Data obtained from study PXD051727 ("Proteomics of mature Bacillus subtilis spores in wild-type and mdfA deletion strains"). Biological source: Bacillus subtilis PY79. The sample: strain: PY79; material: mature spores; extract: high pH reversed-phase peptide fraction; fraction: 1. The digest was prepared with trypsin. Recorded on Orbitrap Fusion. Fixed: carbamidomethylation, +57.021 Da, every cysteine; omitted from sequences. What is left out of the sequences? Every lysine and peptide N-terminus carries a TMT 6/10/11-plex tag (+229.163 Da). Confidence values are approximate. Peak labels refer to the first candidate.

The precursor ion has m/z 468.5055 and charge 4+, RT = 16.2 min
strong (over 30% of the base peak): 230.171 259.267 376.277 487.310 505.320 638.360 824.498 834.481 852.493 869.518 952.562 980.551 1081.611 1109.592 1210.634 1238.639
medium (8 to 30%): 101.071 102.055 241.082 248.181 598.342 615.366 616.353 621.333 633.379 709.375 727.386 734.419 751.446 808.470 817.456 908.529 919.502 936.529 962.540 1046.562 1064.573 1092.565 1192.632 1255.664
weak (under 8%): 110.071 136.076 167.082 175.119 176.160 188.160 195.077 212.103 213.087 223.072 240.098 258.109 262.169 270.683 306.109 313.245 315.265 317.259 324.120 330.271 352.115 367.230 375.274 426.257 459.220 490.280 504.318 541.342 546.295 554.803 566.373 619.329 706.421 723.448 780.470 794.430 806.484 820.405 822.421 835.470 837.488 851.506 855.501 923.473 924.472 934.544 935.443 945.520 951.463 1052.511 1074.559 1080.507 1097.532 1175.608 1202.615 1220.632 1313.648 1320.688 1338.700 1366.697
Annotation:
376.277,y1 +K
505.320,y2 +E
633.379,y3 +Q
367.230,b1 +H
262.169,b2^2 +R
638.360,b3 +D
751.446,b4 +L
852.493,b5 +T
980.551,b6 +Q
1109.592,b7 +E
1238.639,b8 +E
1366.697,b9 +Q
487.310,y2-H2O
615.366,y3-H2O
616.353,y3-NH3
621.333,b3-NH3
734.419,b4-NH3
834.481,b5-H2O
835.470,b5-NH3
962.540,b6-H2O
1092.565,b7-NH3
546.295,b7-H2O^2
1220.632,b8-H2O
723.448,a4
824.498,a5
952.562,a6
1338.700,a9
240.098,internal QE-H2O
258.109,internal QE
101.071,immonium Q
102.055,immonium E
110.071,immonium H
230.171,tag ion
Candidate: HRDLTQEEQEK
Chance of being right: 0.99
Lower-ranked matches: none
Formula: C73[13C]8H133N21[15N]2O27 | From protein: Glutamate--tRNA ligase (gltX, P22250) | Protein positions: 135-145